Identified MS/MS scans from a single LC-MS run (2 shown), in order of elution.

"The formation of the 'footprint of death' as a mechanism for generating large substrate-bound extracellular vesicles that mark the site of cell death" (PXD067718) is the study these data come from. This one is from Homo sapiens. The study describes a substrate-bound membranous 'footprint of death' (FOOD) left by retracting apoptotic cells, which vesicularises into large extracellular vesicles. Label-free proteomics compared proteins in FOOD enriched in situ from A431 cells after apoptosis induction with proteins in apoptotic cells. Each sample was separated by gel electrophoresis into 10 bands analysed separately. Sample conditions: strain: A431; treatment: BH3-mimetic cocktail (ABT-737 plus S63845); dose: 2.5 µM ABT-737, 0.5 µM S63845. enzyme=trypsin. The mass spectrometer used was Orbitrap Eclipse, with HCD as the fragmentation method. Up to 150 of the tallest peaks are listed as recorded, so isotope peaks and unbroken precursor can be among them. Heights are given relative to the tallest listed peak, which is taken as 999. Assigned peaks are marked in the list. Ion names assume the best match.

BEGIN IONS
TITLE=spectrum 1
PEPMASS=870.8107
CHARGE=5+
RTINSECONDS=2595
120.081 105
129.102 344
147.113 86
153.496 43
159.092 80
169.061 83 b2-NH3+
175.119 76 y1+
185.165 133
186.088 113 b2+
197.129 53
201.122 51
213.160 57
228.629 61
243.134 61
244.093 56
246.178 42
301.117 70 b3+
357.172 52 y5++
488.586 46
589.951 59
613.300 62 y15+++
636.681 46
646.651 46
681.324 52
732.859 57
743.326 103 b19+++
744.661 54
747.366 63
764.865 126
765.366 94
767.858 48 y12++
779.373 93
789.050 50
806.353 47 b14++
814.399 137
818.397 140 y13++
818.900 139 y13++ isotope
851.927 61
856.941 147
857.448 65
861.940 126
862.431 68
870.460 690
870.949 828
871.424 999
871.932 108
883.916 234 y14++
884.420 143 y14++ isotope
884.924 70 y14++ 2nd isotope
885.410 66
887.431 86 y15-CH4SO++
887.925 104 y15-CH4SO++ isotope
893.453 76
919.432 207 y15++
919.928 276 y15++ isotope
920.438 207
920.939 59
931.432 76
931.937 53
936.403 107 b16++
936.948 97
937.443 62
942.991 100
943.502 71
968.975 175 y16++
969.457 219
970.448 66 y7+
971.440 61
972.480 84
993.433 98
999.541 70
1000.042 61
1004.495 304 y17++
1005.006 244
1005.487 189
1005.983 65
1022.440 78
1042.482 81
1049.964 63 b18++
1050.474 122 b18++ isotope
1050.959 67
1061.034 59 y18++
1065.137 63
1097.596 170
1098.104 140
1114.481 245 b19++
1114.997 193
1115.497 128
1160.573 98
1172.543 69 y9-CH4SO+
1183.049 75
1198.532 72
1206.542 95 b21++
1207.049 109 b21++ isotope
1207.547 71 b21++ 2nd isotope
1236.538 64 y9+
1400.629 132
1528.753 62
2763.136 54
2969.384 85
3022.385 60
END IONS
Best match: GQDMETEAHQNKLEEMINELAVAMTAVKHEQEYM[Oxidation]EVR picked at isotope +2 [probable]
Modified residues: oxidation on M34 | Formula: C181H291N51O65S4 | Theoretical neutral mass: 4346.9916 Da | Intensity explained: 29% | Taxon: Homo sapiens | Order not fixed by the main ion series: G1-Q2, M4-E14, E15-M16, I17-N18, A26-K28, H29-E30, Q31-E32, Y33-V36

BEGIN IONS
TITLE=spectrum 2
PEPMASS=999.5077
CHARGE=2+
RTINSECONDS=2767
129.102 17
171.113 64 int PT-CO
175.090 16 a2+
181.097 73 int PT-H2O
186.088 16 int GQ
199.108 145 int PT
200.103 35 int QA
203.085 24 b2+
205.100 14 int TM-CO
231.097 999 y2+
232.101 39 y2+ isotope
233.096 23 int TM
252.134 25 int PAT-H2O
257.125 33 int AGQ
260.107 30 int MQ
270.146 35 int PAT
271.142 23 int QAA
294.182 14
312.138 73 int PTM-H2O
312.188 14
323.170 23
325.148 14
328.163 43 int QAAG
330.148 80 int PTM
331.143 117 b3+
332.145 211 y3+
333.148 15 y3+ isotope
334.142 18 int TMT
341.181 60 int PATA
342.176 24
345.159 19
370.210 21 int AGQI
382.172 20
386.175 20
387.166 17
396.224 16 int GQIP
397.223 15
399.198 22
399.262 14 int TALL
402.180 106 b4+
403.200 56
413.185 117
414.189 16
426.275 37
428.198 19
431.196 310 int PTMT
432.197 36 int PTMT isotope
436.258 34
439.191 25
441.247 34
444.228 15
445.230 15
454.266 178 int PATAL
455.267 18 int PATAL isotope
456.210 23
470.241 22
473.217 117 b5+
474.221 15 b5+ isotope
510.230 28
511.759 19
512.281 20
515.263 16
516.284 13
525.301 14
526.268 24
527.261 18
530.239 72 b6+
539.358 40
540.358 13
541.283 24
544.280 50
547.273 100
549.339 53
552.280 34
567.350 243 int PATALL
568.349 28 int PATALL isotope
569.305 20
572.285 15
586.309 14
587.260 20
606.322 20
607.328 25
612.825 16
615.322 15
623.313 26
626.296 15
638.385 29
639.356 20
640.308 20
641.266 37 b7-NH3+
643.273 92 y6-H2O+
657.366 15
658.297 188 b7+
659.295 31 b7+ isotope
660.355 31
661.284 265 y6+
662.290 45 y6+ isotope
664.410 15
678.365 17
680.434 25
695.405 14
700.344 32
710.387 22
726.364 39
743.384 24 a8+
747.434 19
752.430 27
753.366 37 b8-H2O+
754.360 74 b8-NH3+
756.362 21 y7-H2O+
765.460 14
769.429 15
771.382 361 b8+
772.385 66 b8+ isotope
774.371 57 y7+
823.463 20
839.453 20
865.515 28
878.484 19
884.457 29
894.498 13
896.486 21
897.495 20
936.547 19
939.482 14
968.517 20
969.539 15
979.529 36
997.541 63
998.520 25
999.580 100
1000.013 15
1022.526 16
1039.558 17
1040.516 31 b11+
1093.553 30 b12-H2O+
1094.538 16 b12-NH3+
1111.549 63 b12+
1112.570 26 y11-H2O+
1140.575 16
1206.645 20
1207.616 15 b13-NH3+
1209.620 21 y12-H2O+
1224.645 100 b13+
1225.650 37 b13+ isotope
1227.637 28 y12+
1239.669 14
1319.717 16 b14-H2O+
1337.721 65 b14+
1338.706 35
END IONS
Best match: AMQAAGQIPATALLPTMTPD [confident]
Modified residues: none | Formula: C86H144N22O28S2 | Theoretical neutral mass: 1996.9962 Da | Intensity explained: 70% | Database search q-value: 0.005 | Taxon: Homo sapiens | Order not fixed by the main ion series: A1-M2, P9-T11, P15-M17, P19-D20